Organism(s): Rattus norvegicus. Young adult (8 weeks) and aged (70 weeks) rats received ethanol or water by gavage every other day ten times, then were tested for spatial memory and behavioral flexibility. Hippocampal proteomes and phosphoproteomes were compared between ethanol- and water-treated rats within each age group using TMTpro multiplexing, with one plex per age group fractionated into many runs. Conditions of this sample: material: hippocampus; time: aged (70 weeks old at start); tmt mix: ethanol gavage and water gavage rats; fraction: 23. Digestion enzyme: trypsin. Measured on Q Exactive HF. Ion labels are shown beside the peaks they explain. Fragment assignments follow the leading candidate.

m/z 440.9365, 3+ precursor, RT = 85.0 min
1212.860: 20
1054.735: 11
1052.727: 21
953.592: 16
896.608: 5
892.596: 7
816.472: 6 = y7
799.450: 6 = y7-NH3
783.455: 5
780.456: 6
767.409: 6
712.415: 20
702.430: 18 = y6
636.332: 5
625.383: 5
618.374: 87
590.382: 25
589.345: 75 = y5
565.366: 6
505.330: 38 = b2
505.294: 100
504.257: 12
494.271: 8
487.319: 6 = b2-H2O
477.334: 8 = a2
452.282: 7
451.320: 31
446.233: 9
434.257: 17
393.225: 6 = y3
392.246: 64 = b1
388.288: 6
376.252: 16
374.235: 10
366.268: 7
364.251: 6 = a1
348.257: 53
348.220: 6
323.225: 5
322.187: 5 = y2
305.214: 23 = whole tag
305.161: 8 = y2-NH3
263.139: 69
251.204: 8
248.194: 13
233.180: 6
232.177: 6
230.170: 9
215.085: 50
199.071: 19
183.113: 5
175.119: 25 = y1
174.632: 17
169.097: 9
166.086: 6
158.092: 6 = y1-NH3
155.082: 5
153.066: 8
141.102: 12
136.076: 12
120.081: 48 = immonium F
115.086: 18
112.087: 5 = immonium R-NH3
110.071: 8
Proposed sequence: [TMTpro]-SLNILT[Dehydrated]AFR, probability 60%
Precursor neutral mass: 1319.788 Da